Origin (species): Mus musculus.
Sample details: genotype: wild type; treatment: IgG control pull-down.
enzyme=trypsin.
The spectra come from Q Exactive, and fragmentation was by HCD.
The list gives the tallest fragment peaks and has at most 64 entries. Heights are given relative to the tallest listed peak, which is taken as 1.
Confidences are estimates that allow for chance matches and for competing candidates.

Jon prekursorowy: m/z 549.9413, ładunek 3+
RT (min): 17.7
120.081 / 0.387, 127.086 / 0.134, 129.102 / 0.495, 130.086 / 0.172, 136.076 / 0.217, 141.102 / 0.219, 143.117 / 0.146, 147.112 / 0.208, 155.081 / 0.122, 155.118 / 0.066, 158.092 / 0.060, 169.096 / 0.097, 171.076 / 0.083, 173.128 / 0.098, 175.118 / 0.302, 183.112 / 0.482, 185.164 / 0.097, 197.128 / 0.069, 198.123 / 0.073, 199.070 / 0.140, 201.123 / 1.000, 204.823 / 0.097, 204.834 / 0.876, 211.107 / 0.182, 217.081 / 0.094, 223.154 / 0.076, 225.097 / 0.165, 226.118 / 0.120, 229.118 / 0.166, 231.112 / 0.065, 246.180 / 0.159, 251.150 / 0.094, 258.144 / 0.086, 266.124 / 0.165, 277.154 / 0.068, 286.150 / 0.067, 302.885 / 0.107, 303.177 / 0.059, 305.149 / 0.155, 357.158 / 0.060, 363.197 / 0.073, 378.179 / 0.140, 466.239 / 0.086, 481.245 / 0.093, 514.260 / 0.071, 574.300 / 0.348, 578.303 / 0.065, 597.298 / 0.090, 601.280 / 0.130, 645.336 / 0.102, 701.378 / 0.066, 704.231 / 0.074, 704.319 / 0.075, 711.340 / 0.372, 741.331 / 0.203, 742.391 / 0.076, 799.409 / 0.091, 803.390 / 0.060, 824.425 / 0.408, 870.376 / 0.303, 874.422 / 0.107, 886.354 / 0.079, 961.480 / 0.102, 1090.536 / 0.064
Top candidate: KEDIDFTGPAPVC[Carbamidomethyl]AK
Confidence: 99%
Lower-ranked matches: none
Modified residues: carbamidomethylation on C13 | Theoretical neutral mass: 1646.7974 Da | Mass error: +2.8 ppm | Explained intensity: 32% | Backbone bonds with an ion: 8 of 14 | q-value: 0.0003
Fragment ions:
y2-NH3	201.123
y1-H2O	129.102
imm F	120.081
y5	574.300
y1	147.112
y1-NH3	130.086
y3	378.179
b5	601.280
internal-GPA	226.118
y6	645.336
y8	799.409
b2	258.144
y7	742.391
internal-PVC[Carbamidomethyl]	357.158